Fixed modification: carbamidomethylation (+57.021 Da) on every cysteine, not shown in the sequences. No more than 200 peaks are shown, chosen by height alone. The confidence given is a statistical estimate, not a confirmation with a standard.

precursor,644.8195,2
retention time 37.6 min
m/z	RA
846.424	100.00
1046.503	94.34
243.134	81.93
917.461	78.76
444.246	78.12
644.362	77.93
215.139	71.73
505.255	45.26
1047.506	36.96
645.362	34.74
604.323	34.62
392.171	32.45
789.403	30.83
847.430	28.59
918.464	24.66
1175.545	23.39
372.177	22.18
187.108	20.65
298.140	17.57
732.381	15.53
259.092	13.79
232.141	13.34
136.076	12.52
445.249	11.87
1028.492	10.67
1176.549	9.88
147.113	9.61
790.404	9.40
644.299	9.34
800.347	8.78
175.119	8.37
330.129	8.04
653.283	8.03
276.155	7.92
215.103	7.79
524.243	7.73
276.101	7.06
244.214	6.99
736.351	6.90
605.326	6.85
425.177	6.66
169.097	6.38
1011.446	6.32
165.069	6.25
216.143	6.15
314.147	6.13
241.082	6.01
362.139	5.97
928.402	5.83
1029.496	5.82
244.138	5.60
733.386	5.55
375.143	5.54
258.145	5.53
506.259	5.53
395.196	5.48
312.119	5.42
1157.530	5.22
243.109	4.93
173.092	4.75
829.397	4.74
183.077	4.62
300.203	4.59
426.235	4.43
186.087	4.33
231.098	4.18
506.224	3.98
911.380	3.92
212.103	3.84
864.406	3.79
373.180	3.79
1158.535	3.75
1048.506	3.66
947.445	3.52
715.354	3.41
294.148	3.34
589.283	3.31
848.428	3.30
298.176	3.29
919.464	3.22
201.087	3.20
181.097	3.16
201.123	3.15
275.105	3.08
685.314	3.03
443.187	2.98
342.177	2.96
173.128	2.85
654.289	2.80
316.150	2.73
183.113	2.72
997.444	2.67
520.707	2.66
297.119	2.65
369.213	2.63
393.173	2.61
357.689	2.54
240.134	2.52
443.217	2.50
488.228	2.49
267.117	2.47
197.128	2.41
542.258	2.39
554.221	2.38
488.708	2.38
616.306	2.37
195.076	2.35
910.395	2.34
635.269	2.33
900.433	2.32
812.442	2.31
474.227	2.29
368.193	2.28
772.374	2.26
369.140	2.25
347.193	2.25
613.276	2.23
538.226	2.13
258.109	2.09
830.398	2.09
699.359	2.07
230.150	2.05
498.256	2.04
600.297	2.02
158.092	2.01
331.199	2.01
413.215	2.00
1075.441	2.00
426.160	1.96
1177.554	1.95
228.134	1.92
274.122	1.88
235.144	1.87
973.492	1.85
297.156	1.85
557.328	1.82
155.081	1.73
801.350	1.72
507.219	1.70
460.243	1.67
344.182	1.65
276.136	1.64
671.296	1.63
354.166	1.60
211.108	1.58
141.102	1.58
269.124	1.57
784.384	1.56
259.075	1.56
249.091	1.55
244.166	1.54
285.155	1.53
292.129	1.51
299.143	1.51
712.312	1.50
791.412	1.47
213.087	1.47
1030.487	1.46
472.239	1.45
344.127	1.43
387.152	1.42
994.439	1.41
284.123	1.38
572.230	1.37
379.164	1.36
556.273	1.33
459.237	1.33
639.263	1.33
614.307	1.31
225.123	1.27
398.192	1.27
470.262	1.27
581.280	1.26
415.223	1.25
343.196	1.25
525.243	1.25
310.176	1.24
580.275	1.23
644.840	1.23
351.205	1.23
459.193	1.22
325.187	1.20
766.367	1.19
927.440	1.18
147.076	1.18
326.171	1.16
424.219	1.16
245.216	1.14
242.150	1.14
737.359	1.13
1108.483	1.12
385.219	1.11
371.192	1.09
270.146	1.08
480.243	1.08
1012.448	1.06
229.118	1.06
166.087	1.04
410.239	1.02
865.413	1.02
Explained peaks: 158.092 y1-NH3 | 173.092 int. EA-CO | 175.119 y1 | 183.077 int. EA-H2O | 186.087 int. GQ | 201.087 int. EA | 215.139 a2 | 216.143 a2 isotope | 225.123 b2-H2O | 228.134 int. QV | 231.098 int. EE-CO | 232.141 y2 | 241.082 int. EE-H2O | 243.109 int. GGQ | 243.134 b2 | 244.138 b2 isotope | 258.109 int. EAG | 259.092 int. EE | 274.122 int. IC | 285.155 int. GQV | 312.119 int. EEA-H2O | 314.147 int. AGGQ | 330.129 int. EEA | 342.177 int. GGQV | 344.182 a3 | 354.166 b3-H2O | 372.177 b3 | 373.180 b3 isotope | 375.143 y3-NH3 | 387.152 int. EEAG | 392.171 y3 | 393.173 y3 isotope | 443.217 b4 | 459.237 y9^2+ | 488.228 y4-NH3 | 505.255 y4 | 506.259 y4 isotope | 604.323 y5 | 605.326 y5 isotope | 685.314 b7 | 715.354 y6-NH3 | 732.381 y6 | 733.386 y6 isotope | 766.367 b8-H2O | 772.374 y7-NH3 | 784.384 b8 | 789.403 y7 | 790.404 y7 isotope | 791.412 y7 2nd isotope | 829.397 y8-NH3 | 830.398 y8-NH3 isotope | 846.424 y8 | 847.430 y8 isotope | 848.428 y8 2nd isotope | 900.433 y9-NH3 | 917.461 y9 | 918.464 y9 isotope | 919.464 y9 2nd isotope | 1028.492 y10-H2O | 1029.496 y10-H2O isotope | 1046.503 y10 | 1047.506 y10 isotope | 1048.506 y10 2nd isotope | 1157.530 y11-H2O | 1158.535 y11-H2O isotope | 1175.545 y11 | 1176.549 y11 isotope | 1177.554 y11 2nd isotope
Top candidate: IEEAGGQVICGR, 99%
Mods: only the fixed ones
Elemental formula: C52H89N17O19S
Mass error: +0.2 ppm
Cleavages seen: 11 of 11
Source protein: Protein phosphatase family protein (EHI_179330, C4M9X3)
Position in protein: 163-174
Organism: Entamoeba histolytica
Probable co-eluting peptide: DVM(+15.99)QFEETM(+15.99)K, 2+, precursor 645.27. Ions: 147.113 y1 | 215.103 b2 | 294.148 y2 | 362.139 b3 | 395.196 y3 | 653.283 y5 | 800.347 y6 | 928.402 y7 | 1075.441 y8

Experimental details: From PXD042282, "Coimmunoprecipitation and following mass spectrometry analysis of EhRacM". The sample derives from Entamoeba histolytica HM-1:IMSS. Sample conditions: strain: HM-1:IMSS; material: trophozoites; genotype: empty vector (pEhEx-HA mock); treatment: DSP crosslinking; medium: BIS medium; extract: anti-HA co-immunoprecipitation eluate. Proteolytic enzyme: trypsin. The peptides were measured on Orbitrap Fusion Lumos.